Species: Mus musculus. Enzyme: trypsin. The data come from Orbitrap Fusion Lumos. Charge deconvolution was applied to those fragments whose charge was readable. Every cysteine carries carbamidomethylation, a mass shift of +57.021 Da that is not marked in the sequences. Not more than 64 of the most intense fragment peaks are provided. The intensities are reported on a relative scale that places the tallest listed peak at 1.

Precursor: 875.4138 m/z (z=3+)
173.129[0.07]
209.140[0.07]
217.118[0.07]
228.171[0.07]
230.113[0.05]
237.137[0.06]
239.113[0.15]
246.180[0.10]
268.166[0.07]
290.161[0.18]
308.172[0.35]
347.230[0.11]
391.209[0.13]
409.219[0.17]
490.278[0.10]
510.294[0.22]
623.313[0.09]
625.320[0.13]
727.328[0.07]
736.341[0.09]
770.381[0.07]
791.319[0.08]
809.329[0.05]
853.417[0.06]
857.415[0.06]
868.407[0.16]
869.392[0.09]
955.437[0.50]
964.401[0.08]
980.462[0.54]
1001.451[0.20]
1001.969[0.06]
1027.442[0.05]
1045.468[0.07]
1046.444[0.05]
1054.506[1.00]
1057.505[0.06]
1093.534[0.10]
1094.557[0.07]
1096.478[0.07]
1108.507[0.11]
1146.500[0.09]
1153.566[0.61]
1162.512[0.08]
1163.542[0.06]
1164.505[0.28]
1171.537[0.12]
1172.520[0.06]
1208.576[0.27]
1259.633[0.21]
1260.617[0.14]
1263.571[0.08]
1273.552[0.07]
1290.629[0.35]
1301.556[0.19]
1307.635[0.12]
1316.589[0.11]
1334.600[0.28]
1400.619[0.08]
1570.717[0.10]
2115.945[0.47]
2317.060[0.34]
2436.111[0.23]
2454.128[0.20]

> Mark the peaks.
y2 +VK: 246.18
y3 +T: 347.23
y4 +Y: 510.29
y5 +D: 625.32
y8 +GAD: 868.41
y9 +S: 955.44
y10 +V: 1054.51
y11 +V: 1153.57
y12 +H: 1290.63
y18++: 1001.45
y20++ +VD: 1108.51
y21 +T: 2317.06
y22 +H: 2454.13
b3 +AVH: 308.17
b4 +T: 409.22
b6 +VD: 623.31
b7 +F: 770.38
b10 +TAD: 1057.51
b11 +N: 1171.54
b12 +Y: 1334.60
b13++ +H: 736.34
b14 +V: 1570.72
y2-H2O: 228.17
y22-H2O: 2436.11
b3-H2O: 290.16
b4-H2O: 391.21
b5-H2O: 490.28
b8-H2O: 853.42
b12-H2O: 1316.59
b13-H2O++: 727.33
int. VH-CO: 209.14
int. VH: 237.14
int. HT: 239.11

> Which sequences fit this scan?
AVHTVDFTADNYHVVSGADDYTVK
Certainty: 99%

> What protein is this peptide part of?
U3 small nucleolar RNA-associated protein 15 homolog (Utp15, Q8C7V3), residues 124 to 147.

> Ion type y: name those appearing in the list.
y2, y3, y4, y5, y8, y9, y10, y11, y12, y18, y20, y21 and y22.